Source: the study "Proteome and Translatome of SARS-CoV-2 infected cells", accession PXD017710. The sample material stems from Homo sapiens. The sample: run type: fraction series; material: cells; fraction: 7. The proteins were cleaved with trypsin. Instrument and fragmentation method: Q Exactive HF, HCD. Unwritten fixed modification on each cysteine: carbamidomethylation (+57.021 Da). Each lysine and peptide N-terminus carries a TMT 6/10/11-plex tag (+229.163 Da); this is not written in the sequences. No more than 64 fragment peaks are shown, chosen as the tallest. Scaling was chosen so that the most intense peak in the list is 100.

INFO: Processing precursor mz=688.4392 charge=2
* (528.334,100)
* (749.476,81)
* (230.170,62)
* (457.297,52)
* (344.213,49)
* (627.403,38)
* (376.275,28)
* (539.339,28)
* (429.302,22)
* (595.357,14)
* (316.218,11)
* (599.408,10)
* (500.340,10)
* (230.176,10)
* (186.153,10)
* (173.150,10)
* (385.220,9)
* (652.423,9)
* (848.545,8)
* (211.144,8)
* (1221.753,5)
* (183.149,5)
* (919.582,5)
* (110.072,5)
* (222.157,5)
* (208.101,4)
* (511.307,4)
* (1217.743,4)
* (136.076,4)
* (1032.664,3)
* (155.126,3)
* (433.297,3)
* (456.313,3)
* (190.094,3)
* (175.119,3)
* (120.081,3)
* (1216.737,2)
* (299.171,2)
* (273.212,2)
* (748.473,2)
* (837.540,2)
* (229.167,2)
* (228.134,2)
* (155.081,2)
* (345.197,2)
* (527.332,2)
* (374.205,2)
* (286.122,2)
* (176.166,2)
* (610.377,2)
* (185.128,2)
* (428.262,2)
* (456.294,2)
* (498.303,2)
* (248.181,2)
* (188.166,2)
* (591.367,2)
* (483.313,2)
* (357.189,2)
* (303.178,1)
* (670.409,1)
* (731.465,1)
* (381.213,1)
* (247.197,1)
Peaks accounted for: 376.28 (y_1 +K); 539.34 (y_2 +Y); 652.42 (y_3 +L); 749.48 (y_4 +P); 848.55 (y_5 +V); 919.58 (y_6 +A); 1032.66 (y_7 +L); 344.21 (b_1 +N); 457.30 (b_2 +L); 528.33 (b_3 +A); 627.40 (b_4 +V); 837.54 (b_6 +PL); 731.47 (y_4-H2O); 511.31 (b_3-NH3); 610.38 (b_4-NH3); 316.22 (a_1); 429.30 (a_2); 500.34 (a_3); 599.41 (a_4); 183.15 (internal-PL-CO); 185.13 (internal-LA); 211.14 (internal-PL); 374.21 (internal-PLY); 136.08 (immonium Y); 230.17 (tag ion)
Ranking:
  NLAVPLYK 0.99
Formula: C60[13C]8H112N12[15N]2O15; Error: -0.2 ppm; Backbone bonds with an ion: 7 of 7; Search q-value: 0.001; Measured neutral mass: 1374.864 Da